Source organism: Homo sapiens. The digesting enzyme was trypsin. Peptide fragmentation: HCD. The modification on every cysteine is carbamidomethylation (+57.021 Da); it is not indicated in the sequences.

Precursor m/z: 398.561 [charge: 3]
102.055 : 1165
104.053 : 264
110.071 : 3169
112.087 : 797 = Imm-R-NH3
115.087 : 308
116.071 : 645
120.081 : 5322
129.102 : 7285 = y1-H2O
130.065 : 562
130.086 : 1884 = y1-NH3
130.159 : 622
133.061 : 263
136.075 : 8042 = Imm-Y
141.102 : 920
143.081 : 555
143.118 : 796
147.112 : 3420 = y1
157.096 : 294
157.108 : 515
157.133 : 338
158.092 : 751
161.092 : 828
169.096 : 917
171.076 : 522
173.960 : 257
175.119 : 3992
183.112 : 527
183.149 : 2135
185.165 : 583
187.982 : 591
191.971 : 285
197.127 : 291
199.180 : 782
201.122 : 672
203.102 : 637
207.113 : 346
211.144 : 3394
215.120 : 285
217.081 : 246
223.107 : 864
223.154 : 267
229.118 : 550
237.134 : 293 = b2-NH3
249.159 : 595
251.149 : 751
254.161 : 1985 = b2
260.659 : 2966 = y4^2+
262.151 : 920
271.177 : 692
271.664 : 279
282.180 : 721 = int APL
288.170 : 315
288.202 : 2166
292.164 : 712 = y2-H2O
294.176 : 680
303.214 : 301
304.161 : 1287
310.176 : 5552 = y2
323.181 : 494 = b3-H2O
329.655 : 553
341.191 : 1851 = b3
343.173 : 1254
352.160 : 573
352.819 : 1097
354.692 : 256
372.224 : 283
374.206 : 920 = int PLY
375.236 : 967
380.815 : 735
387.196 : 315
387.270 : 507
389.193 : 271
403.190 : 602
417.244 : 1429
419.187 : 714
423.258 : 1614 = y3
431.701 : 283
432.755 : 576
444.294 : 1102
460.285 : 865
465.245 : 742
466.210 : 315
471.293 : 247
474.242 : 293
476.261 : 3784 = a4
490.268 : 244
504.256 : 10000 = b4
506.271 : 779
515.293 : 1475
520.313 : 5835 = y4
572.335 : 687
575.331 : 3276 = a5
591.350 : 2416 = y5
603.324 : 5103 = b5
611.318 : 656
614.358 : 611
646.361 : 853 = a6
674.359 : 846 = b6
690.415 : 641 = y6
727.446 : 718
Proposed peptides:
1. RPSYVAPLYK (0.99)
Calculated mass: 1192.6604 Da; Intensity explained: 53%; From protein: Dynein axonemal heavy chain 7 (DNAH7, Q8WXX0); Taxon: Homo sapiens; Neutral mass: 1192.661 Da; Order not shown by the fragments: R1-P2